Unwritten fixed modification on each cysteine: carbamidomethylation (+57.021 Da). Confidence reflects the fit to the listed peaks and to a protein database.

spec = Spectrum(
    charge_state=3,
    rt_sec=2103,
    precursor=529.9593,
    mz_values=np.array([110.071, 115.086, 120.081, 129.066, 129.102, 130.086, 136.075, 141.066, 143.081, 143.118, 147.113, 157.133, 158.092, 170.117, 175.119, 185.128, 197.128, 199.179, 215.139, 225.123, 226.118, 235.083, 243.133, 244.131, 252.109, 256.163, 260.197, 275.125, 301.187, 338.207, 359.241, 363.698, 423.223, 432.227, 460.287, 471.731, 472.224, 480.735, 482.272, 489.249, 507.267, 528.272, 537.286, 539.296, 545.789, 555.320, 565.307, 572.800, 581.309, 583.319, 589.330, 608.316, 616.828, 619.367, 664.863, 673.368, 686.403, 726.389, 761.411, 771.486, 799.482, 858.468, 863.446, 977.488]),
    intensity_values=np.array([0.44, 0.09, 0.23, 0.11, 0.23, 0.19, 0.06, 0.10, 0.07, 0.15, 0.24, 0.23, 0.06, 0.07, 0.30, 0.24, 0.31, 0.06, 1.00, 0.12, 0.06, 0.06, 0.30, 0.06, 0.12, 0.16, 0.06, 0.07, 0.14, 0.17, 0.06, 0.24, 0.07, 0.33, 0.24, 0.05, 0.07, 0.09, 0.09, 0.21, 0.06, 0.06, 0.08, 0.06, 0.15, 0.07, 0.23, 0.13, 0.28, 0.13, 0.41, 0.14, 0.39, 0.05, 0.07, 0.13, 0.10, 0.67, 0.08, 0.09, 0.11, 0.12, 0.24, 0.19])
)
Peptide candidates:
1. ELLAALNHHETALR (high, 99%)
Modifications: none; Elemental formula: C69H114N22O21; Theoretical neutral mass: 1586.8529 Da; Mass error: +2.0 ppm; Share of listed intensity explained: 66%; Protein: Porphobilinogen deaminase (hemC, Q8XAP3); Position in protein: 214-227; Observed mass: 1586.856 Da; Residues the ladder does not order: E1-L2, A12-L13
Peak identities: 215.14 is a2; 726.39 is y6; 110.07 is imm. H; 589.33 is y5; 616.83 is y11²⁺; 432.23 is y7²⁺; 175.12 is y1; 243.13 is b2; 581.31 is y10²⁺; 863.45 is y7; 363.70 is y6²⁺; 185.13 is internal-LA; 460.29 is y4; 157.13 is internal-LA-CO; 489.25 is y8²⁺; 977.49 is y8; 338.21 is b3-H2O; 256.16 is internal-LAA; 545.79 is y9²⁺; 608.32 is y11-NH3²⁺; 673.37 is y12²⁺; 572.80 is y10-NH3²⁺; 225.12 is b2-H2O; 252.11 is internal-NH; 115.09 is internal-AA-CO; 480.74 is y8-NH3²⁺; 275.13 is internal-HH; 143.08 is internal-AA; 359.24 is y3; 158.09 is y1-NH3

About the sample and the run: Species of origin: Escherichia coli. Peptides were generated by digestion with trypsin. MS instrument: Q Exactive | fragmentation: HCD.